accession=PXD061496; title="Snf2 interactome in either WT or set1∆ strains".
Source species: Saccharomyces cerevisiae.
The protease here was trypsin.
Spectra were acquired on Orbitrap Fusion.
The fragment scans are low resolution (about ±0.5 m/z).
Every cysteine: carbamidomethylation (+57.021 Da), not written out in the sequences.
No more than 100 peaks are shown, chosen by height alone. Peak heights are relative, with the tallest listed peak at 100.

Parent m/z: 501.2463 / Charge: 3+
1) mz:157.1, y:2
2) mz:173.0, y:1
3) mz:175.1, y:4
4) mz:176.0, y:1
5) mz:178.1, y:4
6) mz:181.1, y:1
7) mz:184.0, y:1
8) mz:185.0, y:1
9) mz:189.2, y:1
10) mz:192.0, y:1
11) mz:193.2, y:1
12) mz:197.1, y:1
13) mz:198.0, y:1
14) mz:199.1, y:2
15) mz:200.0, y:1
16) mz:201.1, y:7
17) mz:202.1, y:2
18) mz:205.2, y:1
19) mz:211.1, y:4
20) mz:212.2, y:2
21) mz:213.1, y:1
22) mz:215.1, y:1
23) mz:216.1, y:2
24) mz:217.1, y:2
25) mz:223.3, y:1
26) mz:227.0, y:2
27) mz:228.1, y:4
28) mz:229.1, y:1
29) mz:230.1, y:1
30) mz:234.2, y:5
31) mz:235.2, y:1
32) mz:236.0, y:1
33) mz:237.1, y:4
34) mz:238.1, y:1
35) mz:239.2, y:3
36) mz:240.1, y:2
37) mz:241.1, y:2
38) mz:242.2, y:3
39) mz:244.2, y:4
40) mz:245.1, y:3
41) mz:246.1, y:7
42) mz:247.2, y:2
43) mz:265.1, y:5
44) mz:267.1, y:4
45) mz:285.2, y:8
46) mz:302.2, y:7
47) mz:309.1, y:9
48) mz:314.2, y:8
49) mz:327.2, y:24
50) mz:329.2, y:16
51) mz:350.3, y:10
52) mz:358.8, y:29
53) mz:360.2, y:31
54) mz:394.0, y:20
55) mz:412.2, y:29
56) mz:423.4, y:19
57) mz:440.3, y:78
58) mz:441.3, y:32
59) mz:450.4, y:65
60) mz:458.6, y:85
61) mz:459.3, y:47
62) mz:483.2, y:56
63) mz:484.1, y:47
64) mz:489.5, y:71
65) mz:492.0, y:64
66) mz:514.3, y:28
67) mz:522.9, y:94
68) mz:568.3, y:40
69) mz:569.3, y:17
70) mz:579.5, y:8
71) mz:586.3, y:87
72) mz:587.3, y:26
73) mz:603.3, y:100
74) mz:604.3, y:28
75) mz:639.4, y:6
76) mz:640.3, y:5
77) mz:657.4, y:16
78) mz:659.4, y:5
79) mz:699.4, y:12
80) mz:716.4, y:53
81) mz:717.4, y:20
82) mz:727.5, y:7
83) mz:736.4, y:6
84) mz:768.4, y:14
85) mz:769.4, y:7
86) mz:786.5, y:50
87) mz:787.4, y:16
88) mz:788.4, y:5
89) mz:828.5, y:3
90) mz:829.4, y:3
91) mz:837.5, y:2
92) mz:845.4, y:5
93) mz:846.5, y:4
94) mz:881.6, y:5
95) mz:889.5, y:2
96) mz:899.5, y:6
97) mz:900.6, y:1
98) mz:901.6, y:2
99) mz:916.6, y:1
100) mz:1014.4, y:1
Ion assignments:
y1 +R	175.1
y2 +A	246.1
y3 +N	360.2
y4 +E	489.5
y5 +N	603.3
y5^2	302.2
y6 +L	716.4
y6^2	358.8
y7 +E	845.4
y7^2	423.4
y8^2 +A	458.6
y10^2 +GA	522.9
y11^2 +I	579.5
b6	586.3
b7 +A	657.4
b7^2	329.2
b8 +E	786.5
b8^2	394.0
b9 +L	899.5
b9^2	450.4
y2-H2O	228.1
y6-NH3	699.4
b3-H2O	327.2
b4-H2O	440.3
b6-H2O	568.3
b7-H2O	639.4
b8-H2O	768.4
b4-H2O M+1	441.3
b6-H2O M+1	569.3
b6 M+1	587.3
y5 M+1	604.3
y6 M+1	717.4
b8-H2O M+1	769.4
b8 M+1	787.4
b9 M+1	900.6
Best match: ESQIGAAELNENAR (prob. 99%)
Monoisotopic mass: 1500.7168 Da
Bonds covered: 10 of 13
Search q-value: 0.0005
From protein: Transcription regulatory protein SNF12 (SNF12, P53628)
Location: 458-471
Precursor neutral mass: 1500.717 Da
Order not shown by the fragments: E1-Q3, G5-A6